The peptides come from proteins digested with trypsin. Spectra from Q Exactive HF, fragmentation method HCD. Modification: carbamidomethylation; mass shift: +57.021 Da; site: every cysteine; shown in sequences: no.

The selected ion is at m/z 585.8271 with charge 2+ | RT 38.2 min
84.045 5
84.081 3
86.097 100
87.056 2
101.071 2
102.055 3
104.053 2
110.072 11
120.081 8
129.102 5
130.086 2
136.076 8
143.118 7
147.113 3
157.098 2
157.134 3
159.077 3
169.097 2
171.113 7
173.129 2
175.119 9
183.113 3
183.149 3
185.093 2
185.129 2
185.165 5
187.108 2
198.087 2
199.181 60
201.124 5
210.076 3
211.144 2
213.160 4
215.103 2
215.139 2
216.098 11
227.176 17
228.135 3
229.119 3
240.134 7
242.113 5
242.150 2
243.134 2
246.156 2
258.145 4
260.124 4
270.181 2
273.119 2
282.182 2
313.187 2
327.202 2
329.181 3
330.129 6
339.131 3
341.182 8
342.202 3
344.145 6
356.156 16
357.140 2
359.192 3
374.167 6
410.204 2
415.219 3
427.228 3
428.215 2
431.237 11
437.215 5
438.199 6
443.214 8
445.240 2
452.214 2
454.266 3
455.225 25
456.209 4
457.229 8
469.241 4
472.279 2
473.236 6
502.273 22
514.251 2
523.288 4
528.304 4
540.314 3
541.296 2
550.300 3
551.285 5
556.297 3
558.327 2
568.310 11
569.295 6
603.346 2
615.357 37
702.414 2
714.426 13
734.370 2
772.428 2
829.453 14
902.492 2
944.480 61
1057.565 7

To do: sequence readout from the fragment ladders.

Since the precursor at m/z 585.8271 has charge 2+, its neutral mass is 1169.640 Da.

Start at 19.018 (water plus a proton) and follow the y series from the C-terminus:
y1 175.119: +156.101 = R
y2 246.156: +71.037 = A
y4 431.237: +185.081 = possibly A + N, or G + Q (order not shown)
y5 502.273: +71.036 = A
y6 615.357: +113.084 = L/I
y7 714.426: +99.069 = V
y8 829.453: +115.027 = D
y9 944.480: +115.027 = D
y10 1057.565: +113.085 = L/I
Step from the last y ion to MH+: 113.08 = L/I

b ions, from the N-terminus, starting at a proton (1.007):
b2 227.176: +226.169 = tentatively L/I + L/I
b3 342.202: +115.026 = D
b4 457.229: +115.027 = D
b5 556.297: +99.068 = V

Together the steps give LLDDVLA{185.081}AR, with each open stretch written as its mass. Read L as L or I.

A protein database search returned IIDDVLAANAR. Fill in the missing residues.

Gap 185.081 -> AN (185.080)
The peptide's calculated mass is 1169.640 Da.

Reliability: secure
Peaks accounted for:
- 175.119: y1
- 246.156: y2
- 431.237: y4
- 502.273: y5
- 615.357: y6
- 714.426: y7
- 829.453: y8
- 944.480: y9
- 1057.565: y10
- 227.176: b2
- 342.202: b3
- 457.229: b4
- 556.297: b5
- 199.181: a2
- 528.304: a5
- 157.134: internal LA-CO
- 185.129: internal LA
- 185.165: internal VL-CO
- 187.108: internal DV-CO
- 201.124: internal ID-CO
- 213.160: internal VL
- 215.103: internal DV
- 229.119: internal ID
- 330.129: internal DDV
- 344.145: internal IDD
- 443.214: internal IDDV
- 86.097: Imm-L/I
- 87.056: Imm-N